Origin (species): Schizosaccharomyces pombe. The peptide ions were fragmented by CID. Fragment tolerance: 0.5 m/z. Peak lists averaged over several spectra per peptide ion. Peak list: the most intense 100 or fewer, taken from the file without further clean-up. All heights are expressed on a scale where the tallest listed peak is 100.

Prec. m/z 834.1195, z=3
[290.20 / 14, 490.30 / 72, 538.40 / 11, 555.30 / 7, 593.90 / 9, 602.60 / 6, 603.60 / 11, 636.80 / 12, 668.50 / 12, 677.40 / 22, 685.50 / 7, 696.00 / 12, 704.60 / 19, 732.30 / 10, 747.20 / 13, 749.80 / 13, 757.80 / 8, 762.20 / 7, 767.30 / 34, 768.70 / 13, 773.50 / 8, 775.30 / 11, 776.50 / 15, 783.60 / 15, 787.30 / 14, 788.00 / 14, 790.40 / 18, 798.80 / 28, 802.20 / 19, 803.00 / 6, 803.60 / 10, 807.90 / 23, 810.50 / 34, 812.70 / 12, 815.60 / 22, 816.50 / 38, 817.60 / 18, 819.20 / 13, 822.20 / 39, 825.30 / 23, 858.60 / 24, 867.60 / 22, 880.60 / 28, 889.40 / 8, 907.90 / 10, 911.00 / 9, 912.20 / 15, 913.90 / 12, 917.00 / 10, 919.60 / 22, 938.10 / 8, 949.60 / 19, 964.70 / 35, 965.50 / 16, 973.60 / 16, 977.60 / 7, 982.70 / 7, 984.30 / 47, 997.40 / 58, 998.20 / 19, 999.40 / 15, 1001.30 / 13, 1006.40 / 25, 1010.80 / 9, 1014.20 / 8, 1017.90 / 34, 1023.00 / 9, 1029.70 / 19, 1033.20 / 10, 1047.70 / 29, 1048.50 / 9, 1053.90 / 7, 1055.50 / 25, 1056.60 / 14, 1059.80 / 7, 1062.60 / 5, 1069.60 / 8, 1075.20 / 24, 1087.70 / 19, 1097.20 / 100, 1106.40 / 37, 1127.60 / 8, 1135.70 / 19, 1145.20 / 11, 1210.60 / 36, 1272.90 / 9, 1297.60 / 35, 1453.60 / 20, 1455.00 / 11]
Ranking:
1. VLDGAVLVLC(+57.02)AVSGVQSQTITVDR | 99%
Mods: carbamidomethylation on C10 | Taxon: Schizosaccharomyces pombe | Order taken from the database: V1-A5, C10-V12, G14-Q16, S17-Q18, T21-V22, D23-R24
Fragment matches: 290.20 y2, 490.30 y4, 555.30 b6, 602.60 y11++, 668.50 b7, 704.60 y6, 767.30 b8, 867.60 y16++, 880.60 b9, 917.00 y17++, 919.60 y8, 949.60 b19++, 964.70 y18-H2O++, 973.60 y18++, 997.40 b20-H2O++, 1006.40 b20++, 1014.20 y19-H2O++, 1023.00 y19++, 1047.70 y9 or b21-H2O++, 1097.20 b22-H2O++, 1106.40 b22++, 1210.60 b12, 1297.60 b13